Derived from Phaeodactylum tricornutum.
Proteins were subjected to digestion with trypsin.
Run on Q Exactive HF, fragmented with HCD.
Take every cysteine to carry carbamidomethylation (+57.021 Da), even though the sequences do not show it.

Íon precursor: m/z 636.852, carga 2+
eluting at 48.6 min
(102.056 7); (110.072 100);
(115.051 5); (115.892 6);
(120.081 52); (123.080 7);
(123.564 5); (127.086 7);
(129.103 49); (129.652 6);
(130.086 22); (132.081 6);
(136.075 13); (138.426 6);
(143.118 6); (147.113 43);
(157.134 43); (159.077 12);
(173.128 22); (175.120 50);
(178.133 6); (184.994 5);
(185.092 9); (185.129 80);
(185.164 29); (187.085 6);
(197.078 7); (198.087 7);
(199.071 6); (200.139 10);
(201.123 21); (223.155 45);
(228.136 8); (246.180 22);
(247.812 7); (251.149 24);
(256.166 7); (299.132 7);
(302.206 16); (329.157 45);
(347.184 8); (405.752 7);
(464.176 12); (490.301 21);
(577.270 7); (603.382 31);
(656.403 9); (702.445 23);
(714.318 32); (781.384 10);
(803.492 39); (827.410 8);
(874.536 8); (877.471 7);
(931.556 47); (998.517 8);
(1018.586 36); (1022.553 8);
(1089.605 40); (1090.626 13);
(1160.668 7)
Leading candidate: HLNSFDIVTVK (prob. 98%)
Modifications: none; Matched intensity: 36%; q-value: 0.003; From protein: 40S ribosomal protein S4 (PHATRDRAFT_17324, B7FNY3); Protein positions: 201-211; Organism: Phaeodactylum tricornutum; Neutral mass: 1271.689 Da; Stretches of unproven order: H1-L2, N3-D6, V8-T9
Marked peaks:
| m/z | ion |
|---|---|
| 110.07 | imm. H |
| 120.08 | imm. F |
| 129.10 | y1-H2O |
| 223.16 | a2 |
| 147.11 | y1 |
| 714.32 | b6 |
| 251.15 | b2 |
| 246.18 | y2 |
| 130.09 | y1-NH3 |
| 464.18 | int NSFD |
| 656.40 | y6-H2O |
| 827.41 | b7 |
| 347.18 | b3-H2O |
| 1022.55 | y9 |
Probably mixed in: LAASGATVILTTR, 2+, precursor 637.38. Ions: y1 175.12, b2 185.13, b3 256.17, y4 490.30, y5 603.38, y7 803.49, y8 874.54, y9 931.56, y10 1018.59, y12 1160.67